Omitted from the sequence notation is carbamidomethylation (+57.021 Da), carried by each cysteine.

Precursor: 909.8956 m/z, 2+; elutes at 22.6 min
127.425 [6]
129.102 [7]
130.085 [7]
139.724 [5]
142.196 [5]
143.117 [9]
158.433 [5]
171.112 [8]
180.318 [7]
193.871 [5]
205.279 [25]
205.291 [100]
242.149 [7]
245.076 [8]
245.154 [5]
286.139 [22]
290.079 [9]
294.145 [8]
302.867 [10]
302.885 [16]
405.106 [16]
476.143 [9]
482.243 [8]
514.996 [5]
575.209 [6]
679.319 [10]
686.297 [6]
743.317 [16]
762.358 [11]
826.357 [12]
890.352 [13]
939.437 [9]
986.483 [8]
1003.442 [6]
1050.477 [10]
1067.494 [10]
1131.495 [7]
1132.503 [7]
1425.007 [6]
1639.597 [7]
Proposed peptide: VADECIQIM[+15.9949]GGM[+15.9949]GFMK
Confidence in the match: 0.65
Other possibilities: VADECIQIM[+15.9949]GGMGFM[+15.9949]K [0.30]
Taxon: Mus musculus
Annotated peaks (first sequence): 129.102 y1-H2O, 130.085 y1-NH3, 143.117 a2, 171.112 b2, 286.139 b3, 405.106 internal DEC, 476.143 internal ADEC, 482.243 y4, 575.209 b5, 679.319 y7-CH4SO, 686.297 y6, 743.317 y7, 826.357 y8-CH4SO, 890.352 y8, 939.437 y9-CH4SO, 1003.442 y9, 1067.494 y10-CH4SO, 1131.495 y10, 1132.503 y10 isotope

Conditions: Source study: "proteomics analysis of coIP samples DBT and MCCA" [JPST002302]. Sample species: Mus musculus. Recorded for this sample: treatment: anti-DBT antibody pull-down. Protein digestion was performed with trypsin. Setup: Q Exactive, HCD.